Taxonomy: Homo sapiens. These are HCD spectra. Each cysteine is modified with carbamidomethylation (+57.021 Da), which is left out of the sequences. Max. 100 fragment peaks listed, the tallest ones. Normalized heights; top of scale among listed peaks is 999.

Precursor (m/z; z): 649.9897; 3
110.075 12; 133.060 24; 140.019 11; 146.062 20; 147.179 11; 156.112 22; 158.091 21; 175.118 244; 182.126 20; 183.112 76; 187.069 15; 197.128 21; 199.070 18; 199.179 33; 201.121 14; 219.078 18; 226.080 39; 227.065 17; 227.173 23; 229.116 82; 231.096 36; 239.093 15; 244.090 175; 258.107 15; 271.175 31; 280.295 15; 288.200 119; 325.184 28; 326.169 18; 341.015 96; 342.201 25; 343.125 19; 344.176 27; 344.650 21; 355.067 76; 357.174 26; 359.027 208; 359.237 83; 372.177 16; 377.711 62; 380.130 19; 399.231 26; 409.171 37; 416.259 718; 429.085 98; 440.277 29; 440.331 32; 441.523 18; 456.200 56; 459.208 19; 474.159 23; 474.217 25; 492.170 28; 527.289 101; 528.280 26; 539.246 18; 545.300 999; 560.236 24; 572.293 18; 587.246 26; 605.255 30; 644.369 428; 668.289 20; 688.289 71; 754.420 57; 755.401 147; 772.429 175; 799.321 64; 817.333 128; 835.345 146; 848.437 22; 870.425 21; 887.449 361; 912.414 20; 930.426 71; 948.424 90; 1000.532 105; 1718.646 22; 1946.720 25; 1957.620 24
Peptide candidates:
  MSGSELTELLDQVEGAIR | 99%
Chemical formula: C81H138N22O31S | Theoretical neutral mass: 1946.9619 Da | Mass error: -7.5 ppm | Explained intensity: 78% | Bond coverage: 13 of 17 | Protein match: Fasciculation and elongation protein zeta-1 (FEZ1, Q99689) | Position in protein: 227-244 | Species: Homo sapiens | Precursor neutral mass: 1946.947 Da | Order not fixed by the main ion series: M1-S2, G3-E5, T7-E8
Fragment ions:
175.118 y1
288.200 y2
359.237 y3
416.259 y4
545.300 y5
644.369 y6
772.429 y7
887.449 y8
1000.532 y9
219.078 b2
492.170 b5
605.255 b6
835.345 b8
948.424 b9
158.091 y1-NH3
271.175 y2-NH3
399.231 y4-NH3
527.289 y5-H2O
754.420 y7-H2O
755.401 y7-NH3
377.711 y7-H2O^2+
870.425 y8-NH3
474.159 b5-H2O
587.246 b6-H2O
688.289 b7-H2O
817.333 b8-H2O
930.426 b9-H2O
187.069 int(EG)
199.179 int(LL-CO)
201.121 int(LD-CO)
227.173 int(LL)
229.116 int(LD)
231.096 int(TE)
244.090 int(DQ)
258.107 int(EGA)
326.169 int(ELT-H2O)
342.201 int(LLD)
344.176 int(ELT)
357.174 int(LDQ)